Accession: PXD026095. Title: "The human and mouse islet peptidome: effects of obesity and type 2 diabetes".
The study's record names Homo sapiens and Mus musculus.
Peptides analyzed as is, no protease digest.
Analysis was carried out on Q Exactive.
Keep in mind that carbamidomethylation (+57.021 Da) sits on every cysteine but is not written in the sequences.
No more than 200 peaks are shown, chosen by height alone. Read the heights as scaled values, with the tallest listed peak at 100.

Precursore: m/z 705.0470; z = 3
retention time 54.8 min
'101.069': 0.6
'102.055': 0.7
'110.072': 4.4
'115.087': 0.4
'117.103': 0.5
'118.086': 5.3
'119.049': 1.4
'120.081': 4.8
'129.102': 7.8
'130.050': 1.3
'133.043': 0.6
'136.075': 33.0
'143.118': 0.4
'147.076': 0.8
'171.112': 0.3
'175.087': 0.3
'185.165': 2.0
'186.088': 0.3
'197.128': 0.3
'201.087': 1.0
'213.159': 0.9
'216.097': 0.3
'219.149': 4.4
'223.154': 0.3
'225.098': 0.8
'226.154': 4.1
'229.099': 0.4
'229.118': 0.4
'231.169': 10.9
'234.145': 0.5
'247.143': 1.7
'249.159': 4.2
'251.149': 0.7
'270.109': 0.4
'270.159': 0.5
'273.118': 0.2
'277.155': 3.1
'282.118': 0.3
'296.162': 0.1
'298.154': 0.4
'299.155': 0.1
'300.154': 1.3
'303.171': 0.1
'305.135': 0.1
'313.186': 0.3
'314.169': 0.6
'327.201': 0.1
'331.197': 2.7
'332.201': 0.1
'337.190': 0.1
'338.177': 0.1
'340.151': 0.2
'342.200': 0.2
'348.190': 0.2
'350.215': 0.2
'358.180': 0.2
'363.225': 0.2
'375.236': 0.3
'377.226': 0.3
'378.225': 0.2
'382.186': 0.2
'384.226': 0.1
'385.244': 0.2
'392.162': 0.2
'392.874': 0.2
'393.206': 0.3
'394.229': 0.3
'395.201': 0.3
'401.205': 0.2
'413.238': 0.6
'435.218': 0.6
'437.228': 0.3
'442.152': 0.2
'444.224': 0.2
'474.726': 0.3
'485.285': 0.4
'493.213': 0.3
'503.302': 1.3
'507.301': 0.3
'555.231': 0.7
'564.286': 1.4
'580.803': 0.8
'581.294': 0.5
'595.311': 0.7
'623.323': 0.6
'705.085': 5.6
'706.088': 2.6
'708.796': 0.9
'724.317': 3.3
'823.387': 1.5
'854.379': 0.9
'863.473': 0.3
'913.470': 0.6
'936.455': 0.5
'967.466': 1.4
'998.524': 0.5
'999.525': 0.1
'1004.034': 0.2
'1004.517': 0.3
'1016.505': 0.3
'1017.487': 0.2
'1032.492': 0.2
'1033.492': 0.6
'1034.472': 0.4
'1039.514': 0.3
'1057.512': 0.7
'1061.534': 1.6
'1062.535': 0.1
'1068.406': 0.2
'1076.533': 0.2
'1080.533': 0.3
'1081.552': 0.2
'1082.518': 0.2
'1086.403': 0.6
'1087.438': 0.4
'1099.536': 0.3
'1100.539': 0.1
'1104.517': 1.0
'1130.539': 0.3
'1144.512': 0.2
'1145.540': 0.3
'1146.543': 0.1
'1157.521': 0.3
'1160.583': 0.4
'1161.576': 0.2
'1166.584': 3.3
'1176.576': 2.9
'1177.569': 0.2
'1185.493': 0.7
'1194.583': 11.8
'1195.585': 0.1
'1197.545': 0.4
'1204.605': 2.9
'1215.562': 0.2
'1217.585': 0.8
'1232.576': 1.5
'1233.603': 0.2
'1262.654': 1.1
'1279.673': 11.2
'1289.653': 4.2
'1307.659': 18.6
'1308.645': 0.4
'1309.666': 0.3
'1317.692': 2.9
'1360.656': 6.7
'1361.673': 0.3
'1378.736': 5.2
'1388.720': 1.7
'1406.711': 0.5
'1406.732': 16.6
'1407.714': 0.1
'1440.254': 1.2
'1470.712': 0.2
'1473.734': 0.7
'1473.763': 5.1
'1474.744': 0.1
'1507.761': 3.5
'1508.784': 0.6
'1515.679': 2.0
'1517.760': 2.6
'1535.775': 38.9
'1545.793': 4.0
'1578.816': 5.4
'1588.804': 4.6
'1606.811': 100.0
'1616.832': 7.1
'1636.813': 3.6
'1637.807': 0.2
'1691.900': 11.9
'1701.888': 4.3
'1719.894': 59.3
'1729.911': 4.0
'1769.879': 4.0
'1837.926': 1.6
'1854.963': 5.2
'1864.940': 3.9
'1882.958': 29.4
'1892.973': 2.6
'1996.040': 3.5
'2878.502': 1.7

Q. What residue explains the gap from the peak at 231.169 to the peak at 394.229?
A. The residue mass of tyrosine (Y) is 163.063, which matches the gap of 163.060.

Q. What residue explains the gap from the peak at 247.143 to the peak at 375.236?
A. The gap comes to 128.093. The residue that fits is lysine (K), residue mass 128.095.

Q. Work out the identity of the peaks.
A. 101.07 is immonium Q; 102.06 is immonium E; 110.07 is immonium H; 118.09 is y1; 120.08 is immonium F; 133.04 is immonium C(cam); 136.08 is immonium Y; 201.09 is int EA; 213.16 is y2-H2O; 219.15 is a2; 223.15 is int HL-CO; 225.10 is int SH; 229.12 is int VE; 231.17 is y2; 247.14 is b2; 249.16 is int LY-CO; 251.15 is int HL; 277.16 is int LY; 282.12 is int GSH; 296.16 is int EAL-H2O; 300.15 is int VEA; 314.17 is int EAL; 342.20 is int LVE; 348.19 is int ALY; 350.22 is int HLV; 375.24 is b3; 377.23 is b6^2; 394.23 is y3; 395.20 is int GSHL; 413.24 is int LVEA; 442.15 is int CGSH; 485.29 is b4-H2O; 507.30 is int KQHL; 623.32 is b5-NH3; 913.47 is b7; 998.52 is b17^2; 1039.51 is b9-H2O; 1057.51 is b9; 1166.58 is a10; 1176.58 is b10-H2O; 1177.57 is b10-H2O iso1; 1194.58 is b10; 1195.59 is b10 iso1; 1279.67 is a11; 1289.65 is b11-H2O; 1307.66 is b11; 1378.74 is a12; 1388.72 is b12-H2O; 1406.73 is b12; 1473.76 is y13; 1517.76 is b13-H2O; 1535.78 is b13; 1578.82 is a14; 1588.80 is b14-H2O; 1606.81 is b14; 1691.90 is a15; 1701.89 is b15-H2O; 1719.89 is b15; 1854.96 is a16; 1864.94 is b16-H2O; 1882.96 is b16; 1996.04 is b17

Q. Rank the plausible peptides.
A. {"FVKQHLCGSHLVEALYLV": "99%"}

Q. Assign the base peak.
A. The signal at m/z 1606.811 corresponds to b14, namely the first 14 residues (FVKQHLCGSHLVEA), charge 1+.